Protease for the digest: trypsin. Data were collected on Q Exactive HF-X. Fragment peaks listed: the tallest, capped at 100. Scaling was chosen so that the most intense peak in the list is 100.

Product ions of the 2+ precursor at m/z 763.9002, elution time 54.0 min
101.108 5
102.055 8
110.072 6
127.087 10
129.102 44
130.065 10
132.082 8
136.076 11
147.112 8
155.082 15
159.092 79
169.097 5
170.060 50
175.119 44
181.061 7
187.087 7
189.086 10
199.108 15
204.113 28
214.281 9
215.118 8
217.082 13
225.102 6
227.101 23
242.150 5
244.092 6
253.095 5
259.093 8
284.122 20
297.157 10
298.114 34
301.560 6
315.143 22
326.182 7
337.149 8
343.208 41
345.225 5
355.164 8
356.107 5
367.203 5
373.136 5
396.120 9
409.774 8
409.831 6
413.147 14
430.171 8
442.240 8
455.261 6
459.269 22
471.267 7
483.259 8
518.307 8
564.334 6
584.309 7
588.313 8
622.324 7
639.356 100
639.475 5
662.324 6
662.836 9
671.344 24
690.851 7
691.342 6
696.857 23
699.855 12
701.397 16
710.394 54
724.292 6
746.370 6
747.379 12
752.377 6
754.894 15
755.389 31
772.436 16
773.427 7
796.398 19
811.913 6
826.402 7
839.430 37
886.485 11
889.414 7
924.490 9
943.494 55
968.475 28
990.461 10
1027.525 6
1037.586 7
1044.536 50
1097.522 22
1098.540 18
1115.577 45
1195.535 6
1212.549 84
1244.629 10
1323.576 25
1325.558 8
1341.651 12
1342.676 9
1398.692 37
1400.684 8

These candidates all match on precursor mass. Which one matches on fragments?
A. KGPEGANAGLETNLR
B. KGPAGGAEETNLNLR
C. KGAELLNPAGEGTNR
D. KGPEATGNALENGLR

Result: D, KGPEATGNALENGLR.

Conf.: very high, 99%
Labelled peaks:
- 101.11: a1
- 102.06: imm. E
- 169.10: b2-NH3
- 175.12: y1
- 345.23: y3
- 355.16: internal-GPEA
- 442.24: y4-NH3
- 455.26: a5
- 459.27: y4
- 483.26: b5
- 584.31: b6
- 588.31: y5
- 662.84: y13-NH3++
- 671.34: y13++
- 690.85: y14-H2O++
- 691.34: y14-NH3++
- 699.86: y14++
- 701.40: y6
- 754.89: prec-H2O++
- 755.39: prec-NH3++
- 772.44: y7
- 826.40: b9
- 886.49: y8
- 943.49: y9
- 1027.53: y10-NH3
- 1044.54: y10
- 1098.54: y11-NH3
- 1115.58: y11
- 1244.63: y12
- 1398.69: y14